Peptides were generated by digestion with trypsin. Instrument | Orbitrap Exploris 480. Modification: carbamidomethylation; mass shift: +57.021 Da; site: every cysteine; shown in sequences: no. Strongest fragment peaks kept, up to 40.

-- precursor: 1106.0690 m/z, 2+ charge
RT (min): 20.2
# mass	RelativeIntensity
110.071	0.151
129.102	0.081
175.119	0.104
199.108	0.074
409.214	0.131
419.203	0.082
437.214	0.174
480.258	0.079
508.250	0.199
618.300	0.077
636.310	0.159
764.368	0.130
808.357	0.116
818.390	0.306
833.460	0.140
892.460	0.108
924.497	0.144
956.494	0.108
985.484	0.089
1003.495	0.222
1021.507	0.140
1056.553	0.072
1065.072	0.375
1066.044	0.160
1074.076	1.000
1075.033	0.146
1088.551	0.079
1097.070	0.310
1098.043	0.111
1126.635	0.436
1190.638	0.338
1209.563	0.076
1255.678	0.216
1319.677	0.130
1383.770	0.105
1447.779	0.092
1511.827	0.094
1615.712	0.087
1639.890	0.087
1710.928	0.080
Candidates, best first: {"EGIHAQQKEPM[Oxidation]IGVNQLFR": "firm"}
Mods: oxidation on M11
Molecular formula: C96H155N29O29S
Theoretical neutral mass: 2210.1266 Da
Mass error: -1.4 ppm
Matched intensity: 72%
Bonds covered: 9 of 18
Neutral mass: 2210.123 Da
Annotation: 1074.076 prec-CH4SO²⁺, 1126.635 y10-CH4SO, 1190.638 y10, 1097.070 prec-H2O²⁺, 1003.495 b9-H2O, 1255.678 y11-CH4SO, 508.250 b5, 437.214 b4, 636.310 b6, 110.071 imm H, 924.497 y16-CH4SO²⁺, 833.460 y7, 1021.507 b9, 764.368 b7, 1319.677 y11, 892.460 b8, 956.494 y16²⁺, 1383.770 y12-CH4SO, 175.119 y1, 1511.827 y13-CH4SO, 1447.779 y12, 1639.890 y14-CH4SO, 419.203 b4-H2O, 1710.928 y15-CH4SO, 480.258 a5, 618.300 b6-H2O